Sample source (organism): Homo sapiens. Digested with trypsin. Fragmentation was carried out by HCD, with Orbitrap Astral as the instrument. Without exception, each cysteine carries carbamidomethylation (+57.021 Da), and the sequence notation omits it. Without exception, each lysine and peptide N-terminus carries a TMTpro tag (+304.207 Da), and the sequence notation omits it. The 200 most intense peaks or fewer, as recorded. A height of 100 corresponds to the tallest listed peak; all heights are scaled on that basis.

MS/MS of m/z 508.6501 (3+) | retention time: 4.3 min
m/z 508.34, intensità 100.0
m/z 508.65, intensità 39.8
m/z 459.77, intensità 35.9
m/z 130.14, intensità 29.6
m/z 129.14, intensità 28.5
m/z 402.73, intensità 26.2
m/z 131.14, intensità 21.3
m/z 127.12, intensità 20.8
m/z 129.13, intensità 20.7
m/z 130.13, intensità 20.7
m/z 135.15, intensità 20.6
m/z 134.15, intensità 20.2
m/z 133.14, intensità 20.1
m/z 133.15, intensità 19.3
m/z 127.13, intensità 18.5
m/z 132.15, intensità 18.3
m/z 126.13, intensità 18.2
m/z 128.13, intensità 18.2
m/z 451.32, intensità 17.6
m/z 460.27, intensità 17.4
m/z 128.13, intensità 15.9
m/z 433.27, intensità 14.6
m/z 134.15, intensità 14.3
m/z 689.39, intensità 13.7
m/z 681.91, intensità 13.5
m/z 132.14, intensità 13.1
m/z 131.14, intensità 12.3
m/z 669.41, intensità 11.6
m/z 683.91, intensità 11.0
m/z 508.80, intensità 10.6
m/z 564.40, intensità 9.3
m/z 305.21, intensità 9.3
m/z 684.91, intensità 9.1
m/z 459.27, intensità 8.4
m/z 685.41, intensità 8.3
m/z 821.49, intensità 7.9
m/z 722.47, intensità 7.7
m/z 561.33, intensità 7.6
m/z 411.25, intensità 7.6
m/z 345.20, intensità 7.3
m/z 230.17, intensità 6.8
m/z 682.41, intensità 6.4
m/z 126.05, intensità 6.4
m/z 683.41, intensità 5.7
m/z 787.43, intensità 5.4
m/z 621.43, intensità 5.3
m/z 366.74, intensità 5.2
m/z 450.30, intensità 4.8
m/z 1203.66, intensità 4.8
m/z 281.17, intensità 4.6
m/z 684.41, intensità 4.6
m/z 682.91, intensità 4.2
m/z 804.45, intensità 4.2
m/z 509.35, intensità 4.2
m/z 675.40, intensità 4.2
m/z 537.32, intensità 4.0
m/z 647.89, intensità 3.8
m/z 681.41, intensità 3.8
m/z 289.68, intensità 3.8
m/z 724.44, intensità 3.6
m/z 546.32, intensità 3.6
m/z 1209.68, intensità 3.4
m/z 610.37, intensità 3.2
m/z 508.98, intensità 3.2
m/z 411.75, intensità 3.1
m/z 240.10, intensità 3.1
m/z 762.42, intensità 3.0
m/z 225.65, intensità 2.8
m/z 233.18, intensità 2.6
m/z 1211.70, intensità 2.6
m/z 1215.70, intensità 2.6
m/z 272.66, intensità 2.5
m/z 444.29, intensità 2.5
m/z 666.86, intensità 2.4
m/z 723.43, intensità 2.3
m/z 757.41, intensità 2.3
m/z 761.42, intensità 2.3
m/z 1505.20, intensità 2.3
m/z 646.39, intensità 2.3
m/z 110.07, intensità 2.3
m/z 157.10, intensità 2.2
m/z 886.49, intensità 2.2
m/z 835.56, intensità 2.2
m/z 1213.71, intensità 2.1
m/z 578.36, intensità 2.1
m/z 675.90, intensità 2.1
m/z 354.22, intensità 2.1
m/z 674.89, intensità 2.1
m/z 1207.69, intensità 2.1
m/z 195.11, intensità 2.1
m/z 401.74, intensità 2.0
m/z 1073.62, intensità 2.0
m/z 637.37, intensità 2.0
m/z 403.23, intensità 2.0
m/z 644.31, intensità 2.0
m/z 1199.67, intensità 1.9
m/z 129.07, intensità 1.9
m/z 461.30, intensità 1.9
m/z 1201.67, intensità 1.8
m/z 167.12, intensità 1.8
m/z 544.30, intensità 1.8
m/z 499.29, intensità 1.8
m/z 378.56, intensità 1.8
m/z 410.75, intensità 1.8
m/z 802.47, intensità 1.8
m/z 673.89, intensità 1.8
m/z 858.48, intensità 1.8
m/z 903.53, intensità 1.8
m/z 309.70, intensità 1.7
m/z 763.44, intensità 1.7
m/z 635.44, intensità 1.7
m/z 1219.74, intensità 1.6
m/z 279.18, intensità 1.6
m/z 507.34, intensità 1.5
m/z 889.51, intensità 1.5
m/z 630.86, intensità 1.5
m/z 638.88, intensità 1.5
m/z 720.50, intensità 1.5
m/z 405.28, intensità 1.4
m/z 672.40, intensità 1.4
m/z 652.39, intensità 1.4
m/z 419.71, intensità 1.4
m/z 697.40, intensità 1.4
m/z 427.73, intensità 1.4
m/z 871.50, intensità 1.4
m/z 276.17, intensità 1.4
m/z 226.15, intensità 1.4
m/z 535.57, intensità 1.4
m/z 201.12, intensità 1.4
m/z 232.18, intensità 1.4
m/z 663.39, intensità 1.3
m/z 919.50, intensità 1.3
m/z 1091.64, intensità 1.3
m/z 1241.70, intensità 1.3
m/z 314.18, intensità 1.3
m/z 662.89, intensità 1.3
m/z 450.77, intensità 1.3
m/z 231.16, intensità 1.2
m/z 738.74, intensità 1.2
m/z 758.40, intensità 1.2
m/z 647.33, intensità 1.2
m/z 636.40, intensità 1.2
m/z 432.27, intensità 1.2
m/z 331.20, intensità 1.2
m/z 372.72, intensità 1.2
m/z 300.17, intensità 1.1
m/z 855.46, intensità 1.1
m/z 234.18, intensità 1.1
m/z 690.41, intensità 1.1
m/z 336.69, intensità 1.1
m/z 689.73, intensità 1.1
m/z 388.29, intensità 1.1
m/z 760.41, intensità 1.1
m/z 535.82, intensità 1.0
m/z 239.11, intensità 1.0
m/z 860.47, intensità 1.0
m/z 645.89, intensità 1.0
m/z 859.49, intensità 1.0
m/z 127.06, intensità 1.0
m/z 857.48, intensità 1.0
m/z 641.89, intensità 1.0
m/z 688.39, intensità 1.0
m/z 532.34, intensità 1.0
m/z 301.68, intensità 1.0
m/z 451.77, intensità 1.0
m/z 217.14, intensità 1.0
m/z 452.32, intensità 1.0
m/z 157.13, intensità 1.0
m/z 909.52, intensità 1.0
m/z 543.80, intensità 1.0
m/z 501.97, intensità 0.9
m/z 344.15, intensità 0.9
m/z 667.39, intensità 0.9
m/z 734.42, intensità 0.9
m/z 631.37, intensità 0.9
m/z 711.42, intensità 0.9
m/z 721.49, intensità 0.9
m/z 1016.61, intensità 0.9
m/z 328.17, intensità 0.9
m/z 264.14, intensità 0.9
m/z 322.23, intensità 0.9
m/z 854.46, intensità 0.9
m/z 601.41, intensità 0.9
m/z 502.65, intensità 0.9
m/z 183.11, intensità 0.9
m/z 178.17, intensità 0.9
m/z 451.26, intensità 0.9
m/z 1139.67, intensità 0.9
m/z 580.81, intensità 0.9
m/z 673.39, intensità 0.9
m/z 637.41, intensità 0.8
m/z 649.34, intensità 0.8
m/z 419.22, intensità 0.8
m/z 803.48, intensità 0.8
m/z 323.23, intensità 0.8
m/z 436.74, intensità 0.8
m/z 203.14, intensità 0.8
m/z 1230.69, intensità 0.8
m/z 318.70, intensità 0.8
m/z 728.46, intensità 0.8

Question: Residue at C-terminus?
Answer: Lysine, i.e. K.

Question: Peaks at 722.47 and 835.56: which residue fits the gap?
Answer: Observed 113.09, residue mass 113.08, matched to leucine or isoleucine (L/I).

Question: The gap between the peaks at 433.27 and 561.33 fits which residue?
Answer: The peaks are 128.06 apart, matching glutamine (Q) with residue mass 128.06.

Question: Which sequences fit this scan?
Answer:
1. QQQLSALK, probability 99%

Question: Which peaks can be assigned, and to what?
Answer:
reporter ion: 126.13
reporter ion: 127.12
reporter ion: 127.13
reporter ion: 128.13
reporter ion: 128.13
reporter ion: 129.13
reporter ion: 129.14
reporter ion: 130.13
reporter ion: 130.14
reporter ion: 131.14
reporter ion: 131.14
reporter ion: 132.14
reporter ion: 132.15
reporter ion: 133.14
reporter ion: 133.15
reporter ion: 134.15
reporter ion: 134.15
reporter ion: 135.15
tag ion: 305.21
a1: 405.28
b1: 433.27
y1: 451.32
y1 M+1: 452.32
precursor-H2O^3: 502.65
precursor^3: 508.65
precursor^3 M+1: 508.98
b2-NH3: 544.30
b2: 561.33
y2: 564.40
y3: 635.44
b3: 689.39
y4: 722.47
b4: 802.47
b4 M+1: 803.48
y5: 835.56
b5-H2O: 871.50
b5: 889.51
b7: 1073.62

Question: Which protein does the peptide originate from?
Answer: Myosin-10 (MYH10, P35580), residues 810 to 817.

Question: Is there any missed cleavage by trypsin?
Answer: No site was missed.

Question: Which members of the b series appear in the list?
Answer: b1, b2, b3, b4, b5 and b7.